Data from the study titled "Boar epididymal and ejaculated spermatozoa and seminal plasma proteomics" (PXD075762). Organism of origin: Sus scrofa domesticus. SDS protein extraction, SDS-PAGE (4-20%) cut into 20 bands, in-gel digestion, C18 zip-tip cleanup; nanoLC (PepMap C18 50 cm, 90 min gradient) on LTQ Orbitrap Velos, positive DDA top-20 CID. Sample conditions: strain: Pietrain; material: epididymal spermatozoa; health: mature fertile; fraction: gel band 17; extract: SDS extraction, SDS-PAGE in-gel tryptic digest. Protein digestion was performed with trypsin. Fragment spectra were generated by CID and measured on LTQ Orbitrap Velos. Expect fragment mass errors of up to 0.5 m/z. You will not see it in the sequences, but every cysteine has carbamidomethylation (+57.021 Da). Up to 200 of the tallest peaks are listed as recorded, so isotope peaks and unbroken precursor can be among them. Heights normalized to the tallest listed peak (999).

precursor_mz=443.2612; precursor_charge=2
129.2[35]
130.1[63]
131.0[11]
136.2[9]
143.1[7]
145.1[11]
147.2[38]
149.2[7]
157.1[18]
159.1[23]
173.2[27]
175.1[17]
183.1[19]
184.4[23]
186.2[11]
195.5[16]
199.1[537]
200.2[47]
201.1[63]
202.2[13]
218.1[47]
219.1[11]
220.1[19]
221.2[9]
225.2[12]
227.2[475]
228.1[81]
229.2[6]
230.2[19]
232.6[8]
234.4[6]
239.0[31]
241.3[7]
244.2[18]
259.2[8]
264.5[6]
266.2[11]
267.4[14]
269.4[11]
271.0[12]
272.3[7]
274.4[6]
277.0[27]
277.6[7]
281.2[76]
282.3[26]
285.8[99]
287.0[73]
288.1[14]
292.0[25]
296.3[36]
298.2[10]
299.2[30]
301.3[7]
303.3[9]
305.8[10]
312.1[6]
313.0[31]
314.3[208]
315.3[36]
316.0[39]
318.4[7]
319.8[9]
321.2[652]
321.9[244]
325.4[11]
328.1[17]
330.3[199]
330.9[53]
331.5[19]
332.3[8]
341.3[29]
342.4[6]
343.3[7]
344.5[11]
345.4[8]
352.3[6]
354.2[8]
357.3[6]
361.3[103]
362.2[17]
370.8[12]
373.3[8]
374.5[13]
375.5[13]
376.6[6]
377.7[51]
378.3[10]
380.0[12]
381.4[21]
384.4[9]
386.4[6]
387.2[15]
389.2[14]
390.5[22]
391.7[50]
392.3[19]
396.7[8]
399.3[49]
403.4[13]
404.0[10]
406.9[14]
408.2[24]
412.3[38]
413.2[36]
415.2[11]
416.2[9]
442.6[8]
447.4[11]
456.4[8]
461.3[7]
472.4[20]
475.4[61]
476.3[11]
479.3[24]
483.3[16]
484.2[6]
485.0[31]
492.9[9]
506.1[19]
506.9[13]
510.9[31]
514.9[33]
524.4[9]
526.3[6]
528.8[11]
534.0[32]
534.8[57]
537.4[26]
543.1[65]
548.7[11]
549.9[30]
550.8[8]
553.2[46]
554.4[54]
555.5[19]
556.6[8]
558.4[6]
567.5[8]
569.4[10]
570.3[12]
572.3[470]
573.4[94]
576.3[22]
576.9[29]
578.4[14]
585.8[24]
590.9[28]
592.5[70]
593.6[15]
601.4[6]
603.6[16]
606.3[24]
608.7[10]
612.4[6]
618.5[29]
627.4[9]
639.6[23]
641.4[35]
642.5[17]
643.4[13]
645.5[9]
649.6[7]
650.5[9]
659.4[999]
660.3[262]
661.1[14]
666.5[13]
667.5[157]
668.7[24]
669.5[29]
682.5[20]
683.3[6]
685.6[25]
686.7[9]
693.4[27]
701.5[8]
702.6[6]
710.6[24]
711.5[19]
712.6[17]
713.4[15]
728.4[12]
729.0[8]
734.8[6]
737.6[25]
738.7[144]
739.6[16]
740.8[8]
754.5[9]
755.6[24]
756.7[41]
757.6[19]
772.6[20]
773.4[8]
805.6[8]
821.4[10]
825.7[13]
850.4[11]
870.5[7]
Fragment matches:
y3	361.3
y4	475.4
y5	572.3
y6	659.4
y6^2	330.3
b2	227.2
b3	314.3
y5-H2O	554.4
y6-H2O	641.4
y6-H2O^2	321.2
b3-H2O	296.3
b7-H2O	693.4
a2	199.1
y3 isotope	362.2
y4 isotope	476.3
y5-H2O isotope	555.5
y5 isotope	573.4
y6-H2O isotope	642.5
y6 isotope	660.3
Sequence: LLSPNSVR - 98%
Modified residues: none
Chemical formula: C38H68N12O12
Calculated mass: 884.5080 Da
Mass error: -0.1 ppm
Intensity explained: 52%
Stretches of unproven order: S6-R8